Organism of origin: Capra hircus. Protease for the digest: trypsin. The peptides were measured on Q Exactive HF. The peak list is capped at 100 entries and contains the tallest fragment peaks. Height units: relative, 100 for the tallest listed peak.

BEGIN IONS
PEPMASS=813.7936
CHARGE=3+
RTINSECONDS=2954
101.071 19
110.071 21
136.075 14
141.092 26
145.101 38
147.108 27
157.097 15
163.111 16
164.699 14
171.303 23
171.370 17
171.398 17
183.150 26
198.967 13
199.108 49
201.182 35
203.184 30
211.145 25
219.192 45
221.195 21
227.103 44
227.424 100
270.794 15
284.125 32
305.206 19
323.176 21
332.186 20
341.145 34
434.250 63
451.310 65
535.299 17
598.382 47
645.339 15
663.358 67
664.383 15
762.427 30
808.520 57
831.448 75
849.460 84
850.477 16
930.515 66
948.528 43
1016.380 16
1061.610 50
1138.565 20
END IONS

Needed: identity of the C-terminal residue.
Lysine, i.e. K.

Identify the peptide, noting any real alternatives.
[iTRAQ8plex]-Q[Deamidated]TQVSVLPEGGETPLFK[iTRAQ8plex]
Posterior probability: 99%

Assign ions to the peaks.
451.310: y1, 598.382: y2, 808.520: y4, 434.250: b1, 535.299: b2, 663.358: b3, 762.427: b4, 849.460: b5, 948.528: b6, 1061.610: b7, 645.339: b3-H2O, 831.448: b5-H2O, 930.515: b6-H2O, 183.150: internal LP-CO, 199.108: internal TP, 211.145: internal LP, 227.103: internal PE, 284.125: internal PEG, 341.145: internal PEGG, 101.071: imm. Q

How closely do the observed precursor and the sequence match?
Calculation gives m/z 813.7912, hence an error of +2.9 ppm.